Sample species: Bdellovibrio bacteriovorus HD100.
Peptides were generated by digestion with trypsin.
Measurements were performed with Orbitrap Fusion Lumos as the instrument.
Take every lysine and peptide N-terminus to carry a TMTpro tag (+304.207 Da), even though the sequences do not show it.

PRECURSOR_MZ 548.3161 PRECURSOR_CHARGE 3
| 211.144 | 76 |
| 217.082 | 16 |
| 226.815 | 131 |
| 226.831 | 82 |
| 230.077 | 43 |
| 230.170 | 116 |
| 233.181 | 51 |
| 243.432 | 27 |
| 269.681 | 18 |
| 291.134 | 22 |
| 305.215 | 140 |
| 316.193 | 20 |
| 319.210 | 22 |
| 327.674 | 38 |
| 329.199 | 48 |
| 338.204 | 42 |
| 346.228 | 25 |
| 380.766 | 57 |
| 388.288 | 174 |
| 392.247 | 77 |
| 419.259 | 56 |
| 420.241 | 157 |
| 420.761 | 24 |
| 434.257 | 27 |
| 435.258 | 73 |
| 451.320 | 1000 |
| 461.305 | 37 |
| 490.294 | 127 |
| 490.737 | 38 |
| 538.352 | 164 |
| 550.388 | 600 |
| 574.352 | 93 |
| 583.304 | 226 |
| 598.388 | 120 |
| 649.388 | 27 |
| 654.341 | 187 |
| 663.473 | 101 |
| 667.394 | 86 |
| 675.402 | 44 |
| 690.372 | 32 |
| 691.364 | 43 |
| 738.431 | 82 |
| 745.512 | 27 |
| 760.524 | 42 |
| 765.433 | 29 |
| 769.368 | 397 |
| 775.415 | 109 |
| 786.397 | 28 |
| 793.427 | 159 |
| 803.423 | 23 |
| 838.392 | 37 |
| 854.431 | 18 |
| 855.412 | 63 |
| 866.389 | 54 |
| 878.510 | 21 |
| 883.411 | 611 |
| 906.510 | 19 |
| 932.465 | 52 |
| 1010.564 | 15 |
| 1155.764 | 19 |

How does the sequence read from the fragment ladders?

In neutral form, the 3+ precursor at m/z 548.3161 has a mass of 1641.926 Da.

y ions, from the C-terminus, starting at water plus a proton (19.018):
y1 451.320: +432.302 = K(+304.21)
y2 550.388: +99.068 = V
y3 663.473: +113.085 = L/I
y4 760.524: +97.051 = P
Difference between MH+ and the last y ion: 882.41 = residues not identified by this step

b-ion ladder, read starting at the N-terminus, from a single proton (1.007):
b1 420.241: +419.234 = D with the terminal +304.21
b2 583.304: +163.063 = Y
b3 654.341: +71.037 = A
b4 769.368: +115.027 = D
b5 883.411: +114.043 = N

So the match is DYADNPLVK, and its mass works out to 1641.922 Da. The masses do not tell L from I, so that choice is not read from the ladders.

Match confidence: 99%
Peak assignments:
211.144 internal-PL
230.077 internal-DN
305.215 intact tag
380.766 y4^2+
392.247 a1
420.241 b1
451.320 y1
550.388 y2
583.304 b2
654.341 b3
663.473 y3
760.524 y4
769.368 b4
855.412 a5
866.389 b5-17
883.411 b5